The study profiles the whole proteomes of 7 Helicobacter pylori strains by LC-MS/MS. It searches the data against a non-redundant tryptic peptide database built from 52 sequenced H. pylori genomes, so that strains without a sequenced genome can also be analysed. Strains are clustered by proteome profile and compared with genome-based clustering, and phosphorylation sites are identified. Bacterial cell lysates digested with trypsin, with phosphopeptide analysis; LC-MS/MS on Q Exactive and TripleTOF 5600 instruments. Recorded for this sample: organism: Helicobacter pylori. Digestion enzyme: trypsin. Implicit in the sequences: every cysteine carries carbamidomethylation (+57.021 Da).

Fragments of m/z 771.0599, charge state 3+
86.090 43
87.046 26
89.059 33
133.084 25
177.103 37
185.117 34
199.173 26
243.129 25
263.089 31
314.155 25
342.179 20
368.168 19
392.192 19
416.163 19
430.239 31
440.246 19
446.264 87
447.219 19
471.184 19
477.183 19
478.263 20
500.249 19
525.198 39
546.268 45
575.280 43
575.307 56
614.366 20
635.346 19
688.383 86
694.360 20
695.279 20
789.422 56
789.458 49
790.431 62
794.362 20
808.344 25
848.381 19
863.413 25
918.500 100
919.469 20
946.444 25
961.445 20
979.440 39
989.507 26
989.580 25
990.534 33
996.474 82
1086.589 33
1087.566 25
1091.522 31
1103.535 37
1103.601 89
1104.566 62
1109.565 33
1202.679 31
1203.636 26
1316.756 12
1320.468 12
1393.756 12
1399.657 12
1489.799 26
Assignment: LAVFDFDSTLVNAETIESLAR (prob. 0.90)
PTMs: none
Theoretical neutral mass: 2310.1743 Da
Precursor error: -7.1 ppm
Matched intensity: 25%
Bonds covered: 7 of 20
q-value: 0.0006
Order not fixed by the main ion series: L1-T9, V11-N12, T15-I16, S18-R21
Ion assignments:
* 446.26 = y4
* 525.20 = internal FDFD
* 575.31 = y5
* 789.46 = y7
* 918.50 = y8
* 989.51 = y9
* 996.47 = b9
* 1091.52 = b10-H2O
* 1109.57 = b10